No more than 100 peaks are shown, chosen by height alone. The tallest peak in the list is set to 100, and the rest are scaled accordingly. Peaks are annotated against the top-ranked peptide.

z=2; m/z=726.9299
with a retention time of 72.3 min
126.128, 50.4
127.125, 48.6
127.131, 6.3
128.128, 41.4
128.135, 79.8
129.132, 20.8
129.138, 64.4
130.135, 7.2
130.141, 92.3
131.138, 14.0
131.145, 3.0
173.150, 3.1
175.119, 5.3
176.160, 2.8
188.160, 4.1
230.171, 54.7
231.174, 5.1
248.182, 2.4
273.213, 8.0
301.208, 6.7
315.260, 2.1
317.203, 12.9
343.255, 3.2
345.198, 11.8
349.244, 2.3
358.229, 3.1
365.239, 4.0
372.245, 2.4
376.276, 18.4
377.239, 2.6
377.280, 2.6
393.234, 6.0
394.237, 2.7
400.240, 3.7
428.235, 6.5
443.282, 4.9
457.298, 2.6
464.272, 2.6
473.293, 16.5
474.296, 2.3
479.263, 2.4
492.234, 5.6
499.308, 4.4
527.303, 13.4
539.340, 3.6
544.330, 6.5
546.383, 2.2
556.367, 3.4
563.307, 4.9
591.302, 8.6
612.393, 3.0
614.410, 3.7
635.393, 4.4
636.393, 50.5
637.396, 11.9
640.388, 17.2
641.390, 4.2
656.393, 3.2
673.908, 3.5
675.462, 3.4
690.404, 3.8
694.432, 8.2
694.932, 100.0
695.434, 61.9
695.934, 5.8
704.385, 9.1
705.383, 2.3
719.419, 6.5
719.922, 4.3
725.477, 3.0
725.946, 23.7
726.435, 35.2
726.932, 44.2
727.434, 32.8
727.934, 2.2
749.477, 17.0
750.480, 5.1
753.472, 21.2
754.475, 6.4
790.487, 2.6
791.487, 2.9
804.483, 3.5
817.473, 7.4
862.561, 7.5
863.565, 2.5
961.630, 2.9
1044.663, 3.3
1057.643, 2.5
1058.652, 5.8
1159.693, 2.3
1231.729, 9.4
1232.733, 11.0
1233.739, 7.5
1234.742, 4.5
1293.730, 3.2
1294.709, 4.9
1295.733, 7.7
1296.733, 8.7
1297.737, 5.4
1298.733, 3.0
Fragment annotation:
376.28: y1
539.34: y2
636.39: y3
749.48: y4
862.56: y5
961.63: y6
345.20: b1
492.23: b2
591.30: b3
704.39: b4
817.47: b5
1044.66: y7-CH4SO
428.24: b2-CH4SO
527.30: b3-CH4SO
640.39: b4-CH4SO
753.47: b5-CH4SO
317.20: a1
563.31: a3
694.93: precursor-CH4SO²⁺
726.93: precursor²⁺
230.17: whole tag
126.13: reporter ion
127.13: reporter ion
127.13: reporter ion
128.13: reporter ion
128.14: reporter ion
129.13: reporter ion
129.14: reporter ion
130.14: reporter ion
130.14: reporter ion
131.14: reporter ion
131.15: reporter ion
231.17: whole tag isotope
377.28: y1 isotope
637.40: y3 isotope
641.39: b4-CH4SO isotope
695.43: precursor-CH4SO²⁺ isotope
695.93: precursor-CH4SO²⁺ 2nd isotope
705.38: b4 isotope
727.43: precursor²⁺ isotope
727.93: precursor²⁺ 2nd isotope
750.48: y4 isotope
754.48: b5-CH4SO isotope
863.57: y5 isotope
ID: [+229.1629]-DM[+15.9949]VILPYK[+229.1629], 0.99
Mods: a TMT 6/10/11-plex tag on the N-terminus, oxidation on M2 and a TMT 6/10/11-plex tag on K8
Formula: C62[13C]8H115N11[15N]2O17S
Mass error: -0.8 ppm
Share of listed intensity explained: 77%
Bond coverage: 7 of 7
Protein: Glucose-6-phosphate isomerase (pgi, Q31LL0)
Position in protein: 299-306
Species: Synechococcus elongatus
Order taken from the database: none

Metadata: Species sampled: Synechococcus elongatus PCC 7942 = FACHB-805. Conditions of this sample: strain: PCC 7942; time: dusk; extract: insoluble pellet fraction. Proteins were subjected to digestion with trypsin. MS instrument: Orbitrap Fusion Lumos | fragmentation: HCD.